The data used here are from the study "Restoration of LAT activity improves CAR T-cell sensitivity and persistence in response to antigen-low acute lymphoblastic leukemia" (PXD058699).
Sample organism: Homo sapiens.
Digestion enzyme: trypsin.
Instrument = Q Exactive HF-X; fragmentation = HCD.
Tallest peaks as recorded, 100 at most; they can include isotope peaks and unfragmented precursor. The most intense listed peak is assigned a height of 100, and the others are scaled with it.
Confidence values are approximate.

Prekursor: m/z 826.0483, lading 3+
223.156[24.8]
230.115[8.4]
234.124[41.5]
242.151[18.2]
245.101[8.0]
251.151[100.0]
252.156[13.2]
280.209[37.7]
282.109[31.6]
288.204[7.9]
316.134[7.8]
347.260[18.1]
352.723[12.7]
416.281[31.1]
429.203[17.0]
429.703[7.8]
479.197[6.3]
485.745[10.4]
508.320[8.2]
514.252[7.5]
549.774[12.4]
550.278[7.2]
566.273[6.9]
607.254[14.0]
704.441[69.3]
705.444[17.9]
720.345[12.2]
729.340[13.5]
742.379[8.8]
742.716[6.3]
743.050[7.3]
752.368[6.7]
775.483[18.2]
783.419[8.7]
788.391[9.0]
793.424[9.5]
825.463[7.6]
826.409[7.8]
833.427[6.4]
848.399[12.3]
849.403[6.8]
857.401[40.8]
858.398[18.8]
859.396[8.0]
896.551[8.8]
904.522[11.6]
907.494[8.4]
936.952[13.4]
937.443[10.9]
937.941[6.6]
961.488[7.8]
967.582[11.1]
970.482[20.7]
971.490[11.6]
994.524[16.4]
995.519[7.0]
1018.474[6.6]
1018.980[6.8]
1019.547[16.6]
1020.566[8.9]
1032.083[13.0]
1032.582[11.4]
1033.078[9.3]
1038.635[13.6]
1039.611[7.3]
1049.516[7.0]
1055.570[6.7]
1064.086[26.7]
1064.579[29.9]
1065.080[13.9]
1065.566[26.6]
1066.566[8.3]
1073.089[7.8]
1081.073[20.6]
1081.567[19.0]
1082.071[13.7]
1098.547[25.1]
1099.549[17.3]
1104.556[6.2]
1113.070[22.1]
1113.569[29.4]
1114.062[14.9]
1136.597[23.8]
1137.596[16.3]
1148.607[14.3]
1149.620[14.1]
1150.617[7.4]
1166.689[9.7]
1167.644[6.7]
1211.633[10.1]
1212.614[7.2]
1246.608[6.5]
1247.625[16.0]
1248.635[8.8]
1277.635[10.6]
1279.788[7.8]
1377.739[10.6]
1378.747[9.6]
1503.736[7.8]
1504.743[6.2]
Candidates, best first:
#1 S(ph)PDNSIK(+4)M(ox)PEEEDEAPVLDVR(+6) (prob. 0.85)
#2 SPDNS(ph)IK(+4)M(ox)PEEEDEAPVLDVR(+6) (prob. 0.10)
These differ only in where the modification sits.
Modified residues: phosphorylation on S1, a SILAC label on K7, oxidation on M8 and a heavy SILAC label on R21; Elemental formula: C93[13C]6H157[2H]4N26O43PS; Bond coverage: 8 of 20; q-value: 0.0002; Taxon: Homo sapiens; Precursor neutral mass: 2475.123 Da; Stretches of unproven order: S1-M8, P9-E10, P16-V17, L18-D19, V20-R21
Peak labels, assuming the first:
704.441  y6
280.209  y2
282.109  b3-H3PO4
775.483  y7
705.444  y6 iso1
1019.547  y9
352.723  y6 2+
904.522  y8
1277.635  y11
508.320  y4
1503.736  y13
752.368  y13 2+
1504.743  y13 iso1